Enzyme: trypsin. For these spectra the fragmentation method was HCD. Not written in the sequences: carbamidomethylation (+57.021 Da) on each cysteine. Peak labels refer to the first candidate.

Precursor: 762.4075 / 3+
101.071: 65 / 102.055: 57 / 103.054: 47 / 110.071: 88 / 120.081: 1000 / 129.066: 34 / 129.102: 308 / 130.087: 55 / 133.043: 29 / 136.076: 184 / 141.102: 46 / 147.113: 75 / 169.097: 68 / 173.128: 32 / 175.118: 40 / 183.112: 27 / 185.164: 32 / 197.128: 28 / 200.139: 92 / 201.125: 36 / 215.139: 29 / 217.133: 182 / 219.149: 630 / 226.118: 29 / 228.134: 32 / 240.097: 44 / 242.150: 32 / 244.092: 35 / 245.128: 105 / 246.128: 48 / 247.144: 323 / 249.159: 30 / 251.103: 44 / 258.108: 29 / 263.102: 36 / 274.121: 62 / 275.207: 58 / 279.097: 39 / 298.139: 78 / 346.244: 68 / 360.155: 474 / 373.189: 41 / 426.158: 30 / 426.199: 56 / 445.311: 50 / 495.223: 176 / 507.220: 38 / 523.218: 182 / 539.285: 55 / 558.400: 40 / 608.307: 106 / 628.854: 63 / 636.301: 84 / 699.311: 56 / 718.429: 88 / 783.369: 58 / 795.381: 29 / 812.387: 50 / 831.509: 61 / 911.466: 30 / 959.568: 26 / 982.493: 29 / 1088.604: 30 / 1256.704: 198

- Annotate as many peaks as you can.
  101.071 imm(Q)
102.055 imm(E)
120.081 imm(F)
129.102 y1-H2O
130.087 y1-NH3
133.043 imm(C(cam))
136.076 imm(Y)
141.102 int(PA-CO)
147.113 y1
169.097 int(PA)
200.139 int(AK)
217.133 int(FP-CO)
219.149 a2
240.097 int(EQ-H2O)
242.150 int(QL)
245.128 int(FP)
246.128 int(LC-CO)
247.144 b2
251.103 int(DY-CO)
258.108 int(EQ)
263.102 int(FD)
274.121 int(LC)
275.207 y2
279.097 int(DY)
298.139 int(PAE)
346.244 y3
360.155 int(PFD)
373.189 int(CIV)
426.199 int(PAEQ)
445.311 y4
507.220 int(FPFD)
523.218 int(PFDY)
539.285 int(PAEQL)
558.400 y5
628.854 y11++
636.301 int(PFDYL)
699.311 int(PAEQLC)
718.429 y6
831.509 y7
959.568 y8
1088.604 y9
1256.704 y11

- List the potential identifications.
  FVFPFDYLPAEQLCIVAKK
Estimated confidence: near certain, 99%

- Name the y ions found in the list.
  y1, y2, y3, y4, y5, y6, y7, y8, y9 and y11.

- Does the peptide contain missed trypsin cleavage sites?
  Missed after K18; count 1.

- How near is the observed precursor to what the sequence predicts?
  The expected m/z is 762.4061, making the error +1.8 ppm.